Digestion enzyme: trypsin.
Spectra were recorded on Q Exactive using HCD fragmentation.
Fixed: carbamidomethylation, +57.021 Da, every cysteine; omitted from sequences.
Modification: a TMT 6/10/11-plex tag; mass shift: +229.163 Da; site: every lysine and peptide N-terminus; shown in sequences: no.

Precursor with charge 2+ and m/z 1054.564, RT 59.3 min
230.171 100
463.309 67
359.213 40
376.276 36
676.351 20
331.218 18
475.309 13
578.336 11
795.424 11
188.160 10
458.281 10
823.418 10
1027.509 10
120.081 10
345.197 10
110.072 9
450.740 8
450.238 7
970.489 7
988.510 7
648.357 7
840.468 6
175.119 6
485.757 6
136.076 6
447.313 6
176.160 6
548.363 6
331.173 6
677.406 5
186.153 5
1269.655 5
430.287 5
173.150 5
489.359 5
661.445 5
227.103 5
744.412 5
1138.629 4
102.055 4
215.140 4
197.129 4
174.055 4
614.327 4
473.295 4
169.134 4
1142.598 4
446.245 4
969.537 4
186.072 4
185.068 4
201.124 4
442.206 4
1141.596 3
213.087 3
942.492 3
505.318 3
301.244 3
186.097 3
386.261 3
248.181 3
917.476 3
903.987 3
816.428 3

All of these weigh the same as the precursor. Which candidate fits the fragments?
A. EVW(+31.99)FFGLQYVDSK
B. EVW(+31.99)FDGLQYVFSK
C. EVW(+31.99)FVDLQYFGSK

(A)

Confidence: high
Peak labels: 376.276 y1+; 463.309 y2+; 578.336 y3+; 677.406 y4+; 840.468 y5+; 1138.629 y8+; 359.213 b1+; 458.281 b2+; 676.351 b3+; 823.418 b4+; 970.489 b5+; 1027.509 b6+; 331.218 a1+; 430.287 a2+; 648.357 a3+; 795.424 a4+; 942.492 a5+; 102.055 immonium E; 120.081 immonium F; 136.076 immonium Y; 230.171 tag ion